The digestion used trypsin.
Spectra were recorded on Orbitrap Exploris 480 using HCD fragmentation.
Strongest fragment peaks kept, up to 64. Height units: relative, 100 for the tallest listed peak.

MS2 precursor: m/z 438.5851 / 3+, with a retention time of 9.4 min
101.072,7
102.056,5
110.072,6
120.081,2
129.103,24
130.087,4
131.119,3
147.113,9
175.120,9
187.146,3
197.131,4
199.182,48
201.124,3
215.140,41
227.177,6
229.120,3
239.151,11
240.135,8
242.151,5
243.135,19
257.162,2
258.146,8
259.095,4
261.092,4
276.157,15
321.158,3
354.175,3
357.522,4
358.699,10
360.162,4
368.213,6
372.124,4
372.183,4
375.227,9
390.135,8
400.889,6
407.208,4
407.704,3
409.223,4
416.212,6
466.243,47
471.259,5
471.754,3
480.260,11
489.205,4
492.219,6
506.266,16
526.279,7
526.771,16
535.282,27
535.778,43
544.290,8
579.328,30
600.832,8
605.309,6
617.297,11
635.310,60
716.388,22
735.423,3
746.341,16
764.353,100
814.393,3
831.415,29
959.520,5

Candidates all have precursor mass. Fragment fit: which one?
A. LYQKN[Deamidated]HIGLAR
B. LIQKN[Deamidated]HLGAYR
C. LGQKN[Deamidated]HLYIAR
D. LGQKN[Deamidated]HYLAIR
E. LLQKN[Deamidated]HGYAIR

Option B: LIQKN[Deamidated]HLGAYR.

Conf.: 99%
Identified fragments: 199.182 = a2, 466.243 = y4, 535.778 = y9-NH3 2+, 579.328 = y5, 831.415 = y7, 716.388 = y6, 480.260 = y8 2+, 358.699 = y6 2+, 175.120 = y1, 544.290 = y9 2+, 600.832 = y10 2+, 101.072 = imm Q, 110.072 = imm H, 227.177 = b2, 416.212 = y7 2+, 400.889 = y10 3+, 368.213 = b6 2+, 242.151 = internal-LGA, 959.520 = y8, 409.223 = y3, 735.423 = b6, 471.754 = y8-NH3 2+, 321.158 = y2-NH3, 407.704 = y7-NH3 2+, 814.393 = y7-NH3